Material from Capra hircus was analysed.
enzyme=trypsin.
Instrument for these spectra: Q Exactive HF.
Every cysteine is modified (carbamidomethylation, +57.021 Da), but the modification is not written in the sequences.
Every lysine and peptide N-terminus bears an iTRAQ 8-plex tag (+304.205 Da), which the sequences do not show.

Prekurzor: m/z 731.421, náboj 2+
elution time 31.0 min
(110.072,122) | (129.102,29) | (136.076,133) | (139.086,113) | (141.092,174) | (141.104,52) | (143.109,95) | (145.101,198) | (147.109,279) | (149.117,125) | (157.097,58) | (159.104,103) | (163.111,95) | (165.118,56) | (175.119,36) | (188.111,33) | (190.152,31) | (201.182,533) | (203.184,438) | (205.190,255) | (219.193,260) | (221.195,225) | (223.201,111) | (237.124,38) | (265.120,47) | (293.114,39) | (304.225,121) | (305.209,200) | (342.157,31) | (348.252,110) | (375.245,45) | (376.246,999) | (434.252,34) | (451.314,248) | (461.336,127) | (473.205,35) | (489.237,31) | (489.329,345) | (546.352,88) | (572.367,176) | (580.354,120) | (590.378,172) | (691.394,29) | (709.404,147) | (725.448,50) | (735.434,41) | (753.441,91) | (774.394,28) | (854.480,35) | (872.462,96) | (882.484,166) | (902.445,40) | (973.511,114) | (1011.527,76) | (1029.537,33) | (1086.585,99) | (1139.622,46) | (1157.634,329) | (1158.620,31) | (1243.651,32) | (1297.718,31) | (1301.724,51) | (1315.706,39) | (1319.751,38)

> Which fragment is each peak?
immonium Y: 136.076
internal-YE: 293.114
whole tag: 305.209
a1: 348.252
b1: 376.246
y1: 451.314
a2: 461.336
b2: 489.329
b3-H2O: 572.367
y2: 580.354
b3: 590.378
y3-H2O: 691.394
y3: 709.404
a4: 725.448
b4-H2O: 735.434
b4: 753.441
y4: 872.462
b5: 882.484
y5: 973.511
b6: 1011.527
y6: 1086.585

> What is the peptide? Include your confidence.
ALTYEEK (confident)

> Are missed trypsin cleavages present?
No missed cleavages.

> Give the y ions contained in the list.
y1, y2, y3, y4, y5 and y6.

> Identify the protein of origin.
Tubulin-specific chaperone D (TBCD, A0A452FBF4), residues 455 to 461; it is shared, with other genes numbering 1.

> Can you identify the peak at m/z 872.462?
At m/z 872.462 the ion is y4, which denotes the last 4 residues (YEEK), charge 1+.